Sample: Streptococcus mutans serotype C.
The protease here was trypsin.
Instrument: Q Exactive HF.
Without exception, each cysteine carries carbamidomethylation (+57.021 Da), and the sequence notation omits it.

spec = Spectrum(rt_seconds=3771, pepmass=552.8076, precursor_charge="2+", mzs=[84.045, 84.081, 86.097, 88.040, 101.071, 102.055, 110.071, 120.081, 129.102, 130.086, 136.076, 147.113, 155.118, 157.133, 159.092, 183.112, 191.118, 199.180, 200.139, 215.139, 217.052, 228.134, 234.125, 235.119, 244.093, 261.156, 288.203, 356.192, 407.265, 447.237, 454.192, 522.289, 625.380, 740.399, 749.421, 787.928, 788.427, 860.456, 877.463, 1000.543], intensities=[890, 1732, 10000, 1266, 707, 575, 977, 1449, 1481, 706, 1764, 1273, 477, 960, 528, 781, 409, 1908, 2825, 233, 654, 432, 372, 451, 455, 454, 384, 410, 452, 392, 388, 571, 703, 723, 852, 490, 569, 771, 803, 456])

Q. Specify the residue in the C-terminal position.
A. That is lysine (K).

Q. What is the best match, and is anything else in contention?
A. NLQNIDFIK
Certainty: almost certain, 99%

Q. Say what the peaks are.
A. 147.113: y1 | 407.265: y3 | 522.289: y4 | 749.421: y6 | 877.463: y7 | 228.134: b2 | 356.192: b3 | 129.102: y1-H2O | 130.086: y1-NH3 | 860.456: y7-NH3 | 200.139: a2 | 84.045: imm. Q-NH3 | 84.081: imm. K-NH3 | 86.097: imm. L/I | 88.040: imm. D | 101.071: imm. Q | 120.081: imm. F

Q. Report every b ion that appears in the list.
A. b2 and b3.